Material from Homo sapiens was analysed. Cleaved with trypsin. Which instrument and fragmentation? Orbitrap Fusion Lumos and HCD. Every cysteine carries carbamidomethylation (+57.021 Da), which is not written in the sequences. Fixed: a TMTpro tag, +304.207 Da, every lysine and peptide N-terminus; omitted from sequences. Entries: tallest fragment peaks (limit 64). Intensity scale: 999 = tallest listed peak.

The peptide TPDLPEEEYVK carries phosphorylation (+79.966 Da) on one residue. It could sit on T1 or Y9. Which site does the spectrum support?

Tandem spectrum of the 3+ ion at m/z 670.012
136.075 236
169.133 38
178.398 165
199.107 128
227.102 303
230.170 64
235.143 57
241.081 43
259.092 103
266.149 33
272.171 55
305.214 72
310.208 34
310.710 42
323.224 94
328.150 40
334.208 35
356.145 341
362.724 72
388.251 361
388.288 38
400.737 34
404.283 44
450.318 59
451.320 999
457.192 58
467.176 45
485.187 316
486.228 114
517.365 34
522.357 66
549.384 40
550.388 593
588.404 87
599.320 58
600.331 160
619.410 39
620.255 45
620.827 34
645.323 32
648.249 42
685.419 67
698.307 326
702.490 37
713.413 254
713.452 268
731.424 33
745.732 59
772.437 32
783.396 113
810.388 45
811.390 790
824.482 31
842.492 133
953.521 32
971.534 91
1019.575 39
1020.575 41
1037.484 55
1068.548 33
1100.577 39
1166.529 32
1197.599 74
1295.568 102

The site is T1: T[Phospho]PDLPEEEYVK. Checked against b3 at 698.307, y3 at 713.452 and b4 at 811.390: T1 fits, no fit for Y9.

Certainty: 99%
What each peak is: 136.08 = Imm-Y, 199.11 = int(PE-CO), 227.10 = int(PE), 241.08 = int(EE-H2O), 259.09 = int(EE), 305.21 = cleaved tag, 356.15 = int(PEE), 451.32 = y1, 485.19 = int(PEEE), 486.23 = b1, 550.39 = y2, 599.32 = y7^2, 600.33 = b3-H3PO4, 648.25 = int(PEEEY), 698.31 = b3, 713.41 = b4-H3PO4, 713.45 = y3, 783.40 = a4, 811.39 = b4, 824.48 = y4-H2O, 842.49 = y4, 953.52 = y5-H2O, 971.53 = y5, 1037.48 = b6, 1068.55 = b7-H3PO4, 1100.58 = y6, 1166.53 = b7, 1197.60 = b8-H3PO4, 1295.57 = b8